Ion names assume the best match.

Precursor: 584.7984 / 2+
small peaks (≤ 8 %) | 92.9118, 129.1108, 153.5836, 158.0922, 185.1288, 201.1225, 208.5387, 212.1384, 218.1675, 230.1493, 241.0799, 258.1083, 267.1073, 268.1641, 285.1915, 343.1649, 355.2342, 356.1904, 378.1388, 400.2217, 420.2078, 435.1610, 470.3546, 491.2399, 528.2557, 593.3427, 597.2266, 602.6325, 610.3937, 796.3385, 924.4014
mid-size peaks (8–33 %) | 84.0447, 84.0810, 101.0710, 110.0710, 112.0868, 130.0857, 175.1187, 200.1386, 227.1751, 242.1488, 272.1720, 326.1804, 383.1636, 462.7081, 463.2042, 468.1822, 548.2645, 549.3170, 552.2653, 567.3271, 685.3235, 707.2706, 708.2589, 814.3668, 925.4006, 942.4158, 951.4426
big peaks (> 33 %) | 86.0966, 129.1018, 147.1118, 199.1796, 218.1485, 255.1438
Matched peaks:
y1	147.1118
y2	218.1485
y4	420.2078
y5	491.2399
y6	548.2645
y7	685.3235
y7^2	343.1649
y8	814.3668
y9	942.4158
y10^2	528.2557
b2	227.1751
b3	355.2342
b9	951.4426
y1-H2O	129.1018
y1-NH3	130.0857
y2-H2O	200.1386
y2-NH3	201.1225
y9-H2O	924.4014
y9-NH3	925.4006
y9-H2O^2	462.7081
y9-NH3^2	463.2042
a2	199.1796
int(IQ)	242.1488
int(QE)	258.1083
int(EH)	267.1073
E-H2O immonium	84.0447
K-NH3 immonium	84.0810
L/I immonium	86.0966
Q immonium	101.0710
H immonium	110.0710
Putative IDs:
1) LIQEHGASDAK, probability 0.99
Modified residues: none; Chemical formula: C49H81N15O18; Calculated monoisotopic mass: 1167.5884 Da; Intensity explained: 65%; Backbone bonds with an ion: 9 of 10; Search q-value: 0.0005; Source protein: Uncharacterized protein (NITMOv2_4574, A0A0K2GK18); Measured neutral mass: 1167.582 Da; Order not shown by the fragments: S8-D9

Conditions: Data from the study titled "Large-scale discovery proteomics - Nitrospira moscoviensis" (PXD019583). The sample derives from Nitrospira moscoviensis. Sample conditions: run type: fraction series; strain: M-1; genome: NZ_CP011801.1; material: cells; medium: NOB mineral salts medium with nitrite; setting: membrane bioreactor, steady state; extract: soluble protein fraction, high pH reversed-phase fractionated; fraction: high pH fraction 1. The proteins were cleaved with trypsin. Tandem mass spectra were obtained on Q Exactive.